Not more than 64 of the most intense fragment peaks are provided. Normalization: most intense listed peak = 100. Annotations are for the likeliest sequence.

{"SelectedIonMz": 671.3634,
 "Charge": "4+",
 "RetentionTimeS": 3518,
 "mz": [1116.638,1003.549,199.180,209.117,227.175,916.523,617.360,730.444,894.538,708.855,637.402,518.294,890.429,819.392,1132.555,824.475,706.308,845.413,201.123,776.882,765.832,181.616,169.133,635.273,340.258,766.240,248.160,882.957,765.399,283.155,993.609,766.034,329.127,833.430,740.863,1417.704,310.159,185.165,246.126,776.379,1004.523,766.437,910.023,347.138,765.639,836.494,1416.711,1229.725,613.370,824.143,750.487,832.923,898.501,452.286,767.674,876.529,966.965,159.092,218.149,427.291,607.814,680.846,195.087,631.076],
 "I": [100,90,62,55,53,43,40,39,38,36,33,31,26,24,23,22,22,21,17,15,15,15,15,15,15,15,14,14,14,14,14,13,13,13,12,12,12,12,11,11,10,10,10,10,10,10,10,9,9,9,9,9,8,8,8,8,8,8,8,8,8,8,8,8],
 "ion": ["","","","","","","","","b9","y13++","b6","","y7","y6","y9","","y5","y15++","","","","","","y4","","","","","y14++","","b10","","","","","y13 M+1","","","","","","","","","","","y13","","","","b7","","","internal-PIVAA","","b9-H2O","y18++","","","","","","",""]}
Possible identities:
- K[Carbamidomethyl]PIVAAISGVC[Carbamidomethyl]LGGGLELALAC[Carbamidomethyl]HYR (0.20)
- [Carbamidomethyl]-KPIVAAISGVC[Carbamidomethyl]LGGGLELALAC[Carbamidomethyl]HYR (0.10)
- none of these (0.70)
Localization is not certain.

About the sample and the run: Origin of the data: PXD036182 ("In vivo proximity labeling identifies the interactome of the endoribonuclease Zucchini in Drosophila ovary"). The sample comes from Drosophila melanogaster. Sample details: material: ovary; extract: streptavidin-enriched biotinylated peptides. The peptides result from digestion with trypsin. MS2 spectra: HCD, acquired on Orbitrap Eclipse.